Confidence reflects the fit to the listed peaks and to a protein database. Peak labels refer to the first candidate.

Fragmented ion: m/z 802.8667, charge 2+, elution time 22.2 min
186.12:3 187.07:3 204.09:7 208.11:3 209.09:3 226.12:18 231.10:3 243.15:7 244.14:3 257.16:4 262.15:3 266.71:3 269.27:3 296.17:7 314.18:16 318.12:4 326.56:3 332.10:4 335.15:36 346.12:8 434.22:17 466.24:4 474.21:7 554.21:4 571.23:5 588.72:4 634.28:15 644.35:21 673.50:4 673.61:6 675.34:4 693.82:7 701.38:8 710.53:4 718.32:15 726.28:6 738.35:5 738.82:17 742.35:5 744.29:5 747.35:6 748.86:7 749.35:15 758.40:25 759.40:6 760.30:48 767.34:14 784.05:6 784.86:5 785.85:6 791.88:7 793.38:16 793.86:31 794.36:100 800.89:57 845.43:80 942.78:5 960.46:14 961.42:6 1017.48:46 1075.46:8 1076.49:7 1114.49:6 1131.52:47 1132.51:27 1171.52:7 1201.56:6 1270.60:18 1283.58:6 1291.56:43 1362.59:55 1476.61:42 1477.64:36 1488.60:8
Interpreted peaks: 226.12 b2-17, 243.15 b2, 296.17 b3-18, 314.18 b3, 318.12 y2-17, 332.10 int C[Carbamidomethyl]NG, 335.15 y2, 346.12 int NAC[Carbamidomethyl], 434.22 y3, 474.21 b4, 571.23 b5-17, 644.35 y5, 701.38 y6, 738.82 y14^2, 758.40 y7, 760.30 b7, 793.86 p-18^2, 794.36 p-17^2, 845.43 y8, 960.46 y9, 1017.48 y10, 1114.49 y11-17, 1131.52 y11, 1171.52 b12, 1270.60 b13, 1291.56 y12, 1362.59 y13
Likeliest peptide: KNAC[Carbamidomethyl]NGDSGGPLVC[Carbamidomethyl]R
Estimated probability: 0.99
Elemental formula: C62H105N23O23S2
Precursor mass error: -0.4 ppm
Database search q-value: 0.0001
Protein: Kallikrein-7 (KLK7, P49862)
Taxon: Homo sapiens
Observed mass: 1603.719 Da

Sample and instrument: The sample under study is from Homo sapiens. The sample: health: colorectal cancer. Proteolysis was carried out with trypsin. Spectra from Q Exactive, fragmentation method HCD.